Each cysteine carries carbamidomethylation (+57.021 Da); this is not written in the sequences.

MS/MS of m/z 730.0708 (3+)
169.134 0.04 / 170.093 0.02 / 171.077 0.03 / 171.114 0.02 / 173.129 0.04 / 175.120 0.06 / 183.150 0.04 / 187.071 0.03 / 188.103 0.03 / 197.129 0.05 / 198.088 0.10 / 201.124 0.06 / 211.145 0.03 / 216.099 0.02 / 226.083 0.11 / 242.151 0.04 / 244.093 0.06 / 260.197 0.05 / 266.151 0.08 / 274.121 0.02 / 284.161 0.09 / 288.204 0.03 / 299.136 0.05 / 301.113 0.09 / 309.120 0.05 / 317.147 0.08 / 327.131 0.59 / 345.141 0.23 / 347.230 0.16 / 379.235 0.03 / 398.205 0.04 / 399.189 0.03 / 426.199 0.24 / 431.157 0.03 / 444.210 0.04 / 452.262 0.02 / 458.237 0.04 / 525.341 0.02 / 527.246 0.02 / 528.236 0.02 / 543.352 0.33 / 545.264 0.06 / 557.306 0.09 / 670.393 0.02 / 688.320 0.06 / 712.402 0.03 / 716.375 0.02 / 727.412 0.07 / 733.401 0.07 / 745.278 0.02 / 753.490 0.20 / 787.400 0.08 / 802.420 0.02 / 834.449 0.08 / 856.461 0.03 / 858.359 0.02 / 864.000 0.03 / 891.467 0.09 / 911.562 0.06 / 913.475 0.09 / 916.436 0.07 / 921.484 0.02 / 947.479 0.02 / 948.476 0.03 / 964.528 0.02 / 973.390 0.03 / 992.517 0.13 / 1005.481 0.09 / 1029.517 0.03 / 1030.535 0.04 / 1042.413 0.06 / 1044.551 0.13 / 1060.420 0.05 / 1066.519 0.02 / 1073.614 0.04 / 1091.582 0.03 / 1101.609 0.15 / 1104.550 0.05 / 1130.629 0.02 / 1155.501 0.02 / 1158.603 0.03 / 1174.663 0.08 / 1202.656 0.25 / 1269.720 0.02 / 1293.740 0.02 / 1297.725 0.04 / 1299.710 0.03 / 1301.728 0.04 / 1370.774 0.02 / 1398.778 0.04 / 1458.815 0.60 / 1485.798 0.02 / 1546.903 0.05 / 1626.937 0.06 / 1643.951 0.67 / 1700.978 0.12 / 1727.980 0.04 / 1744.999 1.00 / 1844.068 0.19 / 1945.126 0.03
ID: (ac)-SNTVTPPRPVADSAPLPVSLK, 99%
Modified residues: acetylation on the N-terminus; Theoretical neutral mass: 2187.1899 Da; Precursor mass error: +0.3 ppm; Cleavages seen: 13 of 20; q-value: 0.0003; Residues the ladder does not order: S1-N2, P7-R8, A11-D12, S13-A14, P15-L16, P17-V18, L20-K21
Labelled peaks: 260.197: y2, 347.230: y3, 543.352: y5, 753.490: y7, 911.562: y9, 1293.740: y13, 1546.903: y15, 1643.951: y16, 1744.999: y17, 1844.068: y18, 1945.126: y19, 244.093: b2, 345.141: b3, 444.210: b4, 992.517: b9, 1091.582: b10, 525.341: y5-18, 1626.937: y16-17, 1727.980: y17-17, 864.000: y17-18^2, 226.083: b2-18, 327.131: b3-18, 426.199: b4-18, 527.246: b5-18, 528.236: b5-17, 216.099: a2, 317.147: a3, 964.528: a9, 169.134: PV-28 internal, 171.114: VA internal, 173.129: TV-28 internal, 183.150: PL-28 internal, 187.071: AD internal, 197.129: PV internal, 201.124: TV internal, 211.145: PL internal, 266.151: PVS-18 internal, 284.161: PVS internal, 379.235: APLP internal, 452.262: TPPR internal

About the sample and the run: Taxonomy: Streptomyces rimosus subsp. rimosus. Sample details: material: cells. Digestion enzyme: trypsin. The experiment used Q Exactive HF as its mass spectrometer. Note that fragments of known charge are reported as if singly charged.